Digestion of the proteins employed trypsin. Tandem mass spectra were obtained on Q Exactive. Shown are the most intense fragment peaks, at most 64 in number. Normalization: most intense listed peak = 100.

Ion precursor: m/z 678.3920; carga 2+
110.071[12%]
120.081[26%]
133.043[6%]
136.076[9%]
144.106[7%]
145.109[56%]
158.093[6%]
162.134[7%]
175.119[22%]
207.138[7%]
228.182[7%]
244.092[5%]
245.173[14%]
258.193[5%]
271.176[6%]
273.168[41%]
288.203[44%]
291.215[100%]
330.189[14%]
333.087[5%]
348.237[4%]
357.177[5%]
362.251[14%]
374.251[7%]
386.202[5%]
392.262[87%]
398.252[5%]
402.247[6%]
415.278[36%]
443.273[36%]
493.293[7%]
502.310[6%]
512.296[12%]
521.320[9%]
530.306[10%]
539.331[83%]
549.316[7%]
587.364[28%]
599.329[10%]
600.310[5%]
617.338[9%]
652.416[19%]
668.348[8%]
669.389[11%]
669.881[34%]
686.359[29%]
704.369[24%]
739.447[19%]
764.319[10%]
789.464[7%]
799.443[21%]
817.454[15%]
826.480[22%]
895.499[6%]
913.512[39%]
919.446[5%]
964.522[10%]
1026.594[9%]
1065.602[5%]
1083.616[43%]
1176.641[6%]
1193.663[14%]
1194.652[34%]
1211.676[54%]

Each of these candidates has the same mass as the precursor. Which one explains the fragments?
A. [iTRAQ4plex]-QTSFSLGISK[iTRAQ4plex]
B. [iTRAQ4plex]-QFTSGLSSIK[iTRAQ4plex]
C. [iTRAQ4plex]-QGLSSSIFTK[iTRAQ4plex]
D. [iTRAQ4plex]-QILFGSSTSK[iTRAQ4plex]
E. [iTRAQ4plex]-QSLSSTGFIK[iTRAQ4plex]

Answer: C ([iTRAQ4plex]-QGLSSSIFTK[iTRAQ4plex]). Per candidate, the matched b and y ions number 3 for A, 3 for B, 17 for C, 3 for D and 3 for E.

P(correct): 99%
Labelled peaks:
291.22  y(1) +K[iTRAQ4plex]
392.26  y(2) +T
539.33  y(3) +F
652.42  y(4) +I
739.45  y(5) +S
826.48  y(6) +S
913.51  y(7) +S
1026.59  y(8) +L
1083.62  y(9) +G
273.17  b(1) +[iTRAQ4plex]-Q
330.19  b(2) +G
443.27  b(3) +L
530.31  b(4) +S
617.34  b(5) +S
704.37  b(6) +S
817.45  b(7) +I
964.52  b(8) +F
374.25  y(2)-H2O
521.32  y(3)-H2O
895.50  y(7)-H2O
1065.60  y(9)-H2O
512.30  b(4)-H2O
599.33  b(5)-H2O
600.31  b(5)-NH3
686.36  b(6)-H2O
799.44  b(7)-H2O
245.17  a(1)
415.28  a(3)
502.31  a(4)
789.46  a(7)
669.39  precursor-H2O++
669.88  precursor-NH3++
120.08  F immonium
145.11  cleaved tag